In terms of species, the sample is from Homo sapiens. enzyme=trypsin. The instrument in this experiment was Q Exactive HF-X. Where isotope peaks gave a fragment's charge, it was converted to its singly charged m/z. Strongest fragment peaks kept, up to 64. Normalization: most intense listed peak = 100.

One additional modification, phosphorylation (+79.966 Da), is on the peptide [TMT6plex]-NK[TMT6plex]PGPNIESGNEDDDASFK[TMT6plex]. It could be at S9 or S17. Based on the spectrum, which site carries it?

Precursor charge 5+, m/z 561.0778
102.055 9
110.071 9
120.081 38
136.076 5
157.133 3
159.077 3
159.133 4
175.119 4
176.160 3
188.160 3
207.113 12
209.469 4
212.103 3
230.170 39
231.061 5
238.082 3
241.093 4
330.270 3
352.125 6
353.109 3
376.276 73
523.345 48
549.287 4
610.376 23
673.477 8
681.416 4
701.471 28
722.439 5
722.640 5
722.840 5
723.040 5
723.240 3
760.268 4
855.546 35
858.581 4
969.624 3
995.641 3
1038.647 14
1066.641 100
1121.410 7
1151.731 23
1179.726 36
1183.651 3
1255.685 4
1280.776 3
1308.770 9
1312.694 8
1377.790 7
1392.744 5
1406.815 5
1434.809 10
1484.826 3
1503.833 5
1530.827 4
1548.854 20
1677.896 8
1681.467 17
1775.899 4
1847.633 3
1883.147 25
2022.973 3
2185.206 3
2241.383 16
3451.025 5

Modified at S9: [TMT6plex]-NK[TMT6plex]PGPNIES[Phospho]GNEDDDASFK[TMT6plex]. Looking at y3 at 610.376 and y4 at 681.416, the match is with S9, not with S17.

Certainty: secure
Explained peaks: 102.055 Imm-E | 120.081 Imm-F | 159.077 int(AS) | 212.103 int(PN) | 230.170 tag ion | 231.061 int(DD) | 376.276 y1 | 523.345 y2 | 610.376 y3 | 673.477 a2 | 681.416 y4 | 701.471 b2 | 855.546 b4 | 1038.647 a6 | 1066.641 b6 | 1151.731 a7 | 1179.726 b7 | 1280.776 a8 | 1308.770 b8 | 1377.790 b9-H3PO4 | 1434.809 b10-H3PO4 | 1548.854 b11-H3PO4 | 1677.896 b12-H3PO4 | 2022.973 b15-H3PO4